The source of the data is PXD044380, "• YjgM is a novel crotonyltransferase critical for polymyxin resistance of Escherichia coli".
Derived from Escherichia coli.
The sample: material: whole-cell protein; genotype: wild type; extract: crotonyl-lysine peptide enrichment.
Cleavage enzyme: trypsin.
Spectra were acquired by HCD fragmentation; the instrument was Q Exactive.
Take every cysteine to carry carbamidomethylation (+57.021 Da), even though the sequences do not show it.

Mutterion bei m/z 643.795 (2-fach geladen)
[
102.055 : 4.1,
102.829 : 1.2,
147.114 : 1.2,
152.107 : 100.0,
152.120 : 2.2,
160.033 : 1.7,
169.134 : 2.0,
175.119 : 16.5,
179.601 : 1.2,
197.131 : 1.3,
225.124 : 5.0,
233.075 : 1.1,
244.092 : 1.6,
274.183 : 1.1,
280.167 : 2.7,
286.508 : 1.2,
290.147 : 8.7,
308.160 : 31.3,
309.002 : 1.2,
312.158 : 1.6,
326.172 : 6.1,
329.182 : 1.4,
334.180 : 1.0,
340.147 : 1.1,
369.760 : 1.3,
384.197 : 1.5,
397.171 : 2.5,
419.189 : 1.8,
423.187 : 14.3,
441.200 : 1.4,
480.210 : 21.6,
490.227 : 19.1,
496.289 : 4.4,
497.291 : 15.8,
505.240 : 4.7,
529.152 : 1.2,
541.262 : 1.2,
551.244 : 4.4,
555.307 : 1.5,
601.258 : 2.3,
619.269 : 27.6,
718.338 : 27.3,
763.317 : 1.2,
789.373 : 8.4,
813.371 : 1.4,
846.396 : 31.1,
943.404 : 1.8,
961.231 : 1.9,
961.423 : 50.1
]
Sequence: EK[Crotonyl]DGAVEAEDR
Confidence in the match: 0.99
Also possible: n/a
Calculated monoisotopic mass: 1285.5786 Da; Explained intensity: 63%; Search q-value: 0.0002; Protein: Trigger factor (tig, P0A851); Location: 153-163; Taxon: Escherichia coli
Assignments:
[
102.055 : 4.1 "a1",
102.829 : 1.2 "unknown",
147.114 : 1.2 "unknown",
152.107 : 100.0 "unknown",
152.120 : 2.2 "unknown",
160.033 : 1.7 "unknown",
169.134 : 2.0 "unknown",
175.119 : 16.5 "y1",
179.601 : 1.2 "unknown",
197.131 : 1.3 "unknown",
225.124 : 5.0 "unknown",
233.075 : 1.1 "unknown",
244.092 : 1.6 "DGA internal",
274.183 : 1.1 "unknown",
280.167 : 2.7 "unknown",
286.508 : 1.2 "unknown",
290.147 : 8.7 "y2",
308.160 : 31.3 "b2-H2O",
309.002 : 1.2 "unknown",
312.158 : 1.6 "K[Crotonyl]D internal",
326.172 : 6.1 "b2",
329.182 : 1.4 "unknown",
334.180 : 1.0 "unknown",
340.147 : 1.1 "unknown",
369.760 : 1.3 "unknown",
384.197 : 1.5 "unknown",
397.171 : 2.5 "unknown",
419.189 : 1.8 "y3",
423.187 : 14.3 "b3-H2O",
441.200 : 1.4 "b3",
480.210 : 21.6 "b4-H2O",
490.227 : 19.1 "y4",
496.289 : 4.4 "unknown",
497.291 : 15.8 "unknown",
505.240 : 4.7 "unknown",
529.152 : 1.2 "unknown",
541.262 : 1.2 "unknown",
551.244 : 4.4 "b5-H2O",
555.307 : 1.5 "unknown",
601.258 : 2.3 "y5-H2O",
619.269 : 27.6 "y5",
718.338 : 27.3 "y6",
763.317 : 1.2 "unknown",
789.373 : 8.4 "y7",
813.371 : 1.4 "unknown",
846.396 : 31.1 "y8",
943.404 : 1.8 "unknown",
961.231 : 1.9 "unknown",
961.423 : 50.1 "y9"
]